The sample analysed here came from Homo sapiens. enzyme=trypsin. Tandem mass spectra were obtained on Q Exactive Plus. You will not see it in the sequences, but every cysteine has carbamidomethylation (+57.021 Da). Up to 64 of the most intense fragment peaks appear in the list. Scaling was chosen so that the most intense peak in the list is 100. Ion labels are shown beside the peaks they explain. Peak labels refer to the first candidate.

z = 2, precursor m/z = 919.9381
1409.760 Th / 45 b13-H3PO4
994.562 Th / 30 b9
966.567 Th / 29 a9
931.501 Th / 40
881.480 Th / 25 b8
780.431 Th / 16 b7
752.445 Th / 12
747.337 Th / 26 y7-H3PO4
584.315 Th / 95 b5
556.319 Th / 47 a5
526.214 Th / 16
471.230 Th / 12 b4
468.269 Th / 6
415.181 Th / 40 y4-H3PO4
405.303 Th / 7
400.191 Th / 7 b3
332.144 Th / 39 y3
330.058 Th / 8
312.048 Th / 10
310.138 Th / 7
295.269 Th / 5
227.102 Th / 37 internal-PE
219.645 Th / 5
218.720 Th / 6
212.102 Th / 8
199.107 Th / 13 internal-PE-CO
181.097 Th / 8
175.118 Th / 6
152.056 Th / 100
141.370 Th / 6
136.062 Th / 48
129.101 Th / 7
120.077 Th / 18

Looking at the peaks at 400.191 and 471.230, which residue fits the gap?
That is a gap of 71.039, so it matches alanine (A) (residue mass 71.037).

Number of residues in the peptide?
16 residues long.

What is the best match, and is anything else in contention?
RNEALPVTLGFQT(+79.97)PES
P(correct): 99%